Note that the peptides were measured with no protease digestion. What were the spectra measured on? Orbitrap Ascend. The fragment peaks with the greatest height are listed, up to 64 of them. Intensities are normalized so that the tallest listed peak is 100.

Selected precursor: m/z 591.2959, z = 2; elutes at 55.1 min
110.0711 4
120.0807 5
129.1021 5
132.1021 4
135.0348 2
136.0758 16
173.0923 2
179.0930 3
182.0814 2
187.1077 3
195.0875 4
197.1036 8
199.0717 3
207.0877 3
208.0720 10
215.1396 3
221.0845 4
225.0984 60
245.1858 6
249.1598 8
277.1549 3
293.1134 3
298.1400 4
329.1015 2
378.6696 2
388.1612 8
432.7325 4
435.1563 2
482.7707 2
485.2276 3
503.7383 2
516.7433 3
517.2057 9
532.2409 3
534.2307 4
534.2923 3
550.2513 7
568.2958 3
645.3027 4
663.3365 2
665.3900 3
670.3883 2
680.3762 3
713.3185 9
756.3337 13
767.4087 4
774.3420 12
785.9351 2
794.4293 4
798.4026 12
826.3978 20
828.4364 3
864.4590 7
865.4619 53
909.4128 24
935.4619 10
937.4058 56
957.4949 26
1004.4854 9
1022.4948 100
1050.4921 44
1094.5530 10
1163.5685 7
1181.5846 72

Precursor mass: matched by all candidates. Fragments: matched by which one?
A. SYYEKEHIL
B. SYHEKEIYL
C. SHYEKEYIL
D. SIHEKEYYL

Answer: C
Count of matched b and y ions: 5 for A, 9 for B, 13 for C and 3 for D.

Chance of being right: 0.99
Fragment assignments: {"y1": 132.1021, "y2": 245.1858, "y5": 665.3900, "y6": 794.4293, "y7": 957.4949, "y8": 1094.5530, "b2": 225.0984, "b3": 388.1612, "b4": 517.2057, "b5": 645.3027, "b6": 774.3420, "b7": 937.4058, "b8": 1050.4921, "b2-H2O": 207.0877, "b6-H2O": 756.3337, "b6-H2O²⁺": 378.6696, "b8-H2O²⁺": 516.7433, "a2": 197.1036, "a7": 909.4128, "a8": 1022.4948, "precursor": 1181.5846, "int YI-CO": 249.1598, "int YI": 277.1549, "int YE": 293.1134, "int KEYI": 534.2923, "int YEKE": 550.2513, "imm H": 110.0711, "imm Y": 136.0758}